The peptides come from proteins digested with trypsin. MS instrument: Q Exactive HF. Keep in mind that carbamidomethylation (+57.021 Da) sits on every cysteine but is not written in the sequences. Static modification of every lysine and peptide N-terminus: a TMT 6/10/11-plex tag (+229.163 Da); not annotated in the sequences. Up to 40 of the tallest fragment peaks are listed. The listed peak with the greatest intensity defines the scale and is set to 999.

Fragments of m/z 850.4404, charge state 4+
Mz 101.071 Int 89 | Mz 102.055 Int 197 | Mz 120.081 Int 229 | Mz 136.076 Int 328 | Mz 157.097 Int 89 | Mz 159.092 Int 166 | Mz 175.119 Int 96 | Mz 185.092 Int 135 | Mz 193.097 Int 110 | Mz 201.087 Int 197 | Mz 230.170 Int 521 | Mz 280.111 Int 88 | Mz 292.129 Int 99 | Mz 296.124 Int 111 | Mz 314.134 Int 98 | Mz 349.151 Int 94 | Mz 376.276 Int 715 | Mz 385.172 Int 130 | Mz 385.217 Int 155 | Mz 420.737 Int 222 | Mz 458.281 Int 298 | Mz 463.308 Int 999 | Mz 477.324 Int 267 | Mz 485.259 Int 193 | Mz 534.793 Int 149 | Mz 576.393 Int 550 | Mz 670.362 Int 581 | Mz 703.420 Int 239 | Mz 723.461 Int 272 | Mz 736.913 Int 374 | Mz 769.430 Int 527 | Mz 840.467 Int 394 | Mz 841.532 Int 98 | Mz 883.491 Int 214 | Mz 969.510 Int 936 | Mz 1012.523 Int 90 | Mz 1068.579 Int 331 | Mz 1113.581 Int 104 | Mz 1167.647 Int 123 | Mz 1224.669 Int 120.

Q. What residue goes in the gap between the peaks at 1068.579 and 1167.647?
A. The match is valine (V): gap 99.068, residue mass 99.068.

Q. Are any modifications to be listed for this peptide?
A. None to report.

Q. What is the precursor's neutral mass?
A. The value is 3397.732 Da, the product of (m/z − 1.00728) and 4.

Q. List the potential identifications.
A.
* VEPDVAEVVGYQWLSPSEATECFLSK - 99%

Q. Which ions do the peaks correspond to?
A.
  101.071 Imm-Q
  102.055 Imm-E
  120.081 Imm-F
  136.076 Imm-Y
  157.097 internal-VG
  159.092 Imm-W
  185.092 internal-SP
  201.087 internal-AE
  230.170 whole tag
  292.129 internal-YQ
  296.124 internal-PSE-18
  314.134 internal-PSE
  349.151 internal-GYQ
  376.276 y1
  385.172 internal-PSEA
  458.281 b2
  463.308 y2
  576.393 y3
  670.362 b4
  723.461 y4
  769.430 b5
  840.467 b6
  883.491 y5
  969.510 b7
  1068.579 b8
  1113.581 y7
  1167.647 b9
  1224.669 b10

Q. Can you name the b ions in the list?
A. b2, b4, b5, b6, b7, b8, b9 and b10.

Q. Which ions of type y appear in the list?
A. y1, y2, y3, y4, y5 and y7.